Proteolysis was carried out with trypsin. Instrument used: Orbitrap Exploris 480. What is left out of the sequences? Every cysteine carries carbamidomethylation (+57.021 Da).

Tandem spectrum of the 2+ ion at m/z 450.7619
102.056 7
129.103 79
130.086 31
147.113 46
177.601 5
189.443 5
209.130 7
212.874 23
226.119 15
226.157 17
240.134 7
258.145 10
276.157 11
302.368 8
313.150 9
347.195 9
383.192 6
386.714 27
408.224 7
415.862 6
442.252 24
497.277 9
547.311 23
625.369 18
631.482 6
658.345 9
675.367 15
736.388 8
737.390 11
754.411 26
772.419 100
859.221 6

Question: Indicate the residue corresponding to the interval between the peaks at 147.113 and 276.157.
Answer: The spacing of 129.044 matches glutamate (E), whose residue mass is 129.043.

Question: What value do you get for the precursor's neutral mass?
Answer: A neutral mass of 899.509 Da follows from (m/z − 1.00728) × 2.

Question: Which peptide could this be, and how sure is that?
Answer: KPQSLAEK [near certain, 99%]

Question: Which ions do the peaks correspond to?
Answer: {"147.113": "y1", "276.157": "y2", "347.195": "y3", "547.311": "y5", "675.367": "y6", "772.419": "y7", "386.714": "y7^2+", "226.157": "b2", "625.369": "b6", "754.411": "b7", "129.103": "y1-18", "130.086": "y1-17", "258.145": "y2-18", "658.345": "y6-17", "209.130": "b2-17", "737.390": "b7-17", "442.252": "prec-17^2+", "226.119": "int PQ", "313.150": "int PQS", "497.277": "int PQSLA", "102.056": "imm E"}

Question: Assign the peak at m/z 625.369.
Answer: It is b6 at m/z 625.369: the first 6 residues (KPQSLA), charge 1+.

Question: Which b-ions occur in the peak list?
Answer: b2, b6 and b7.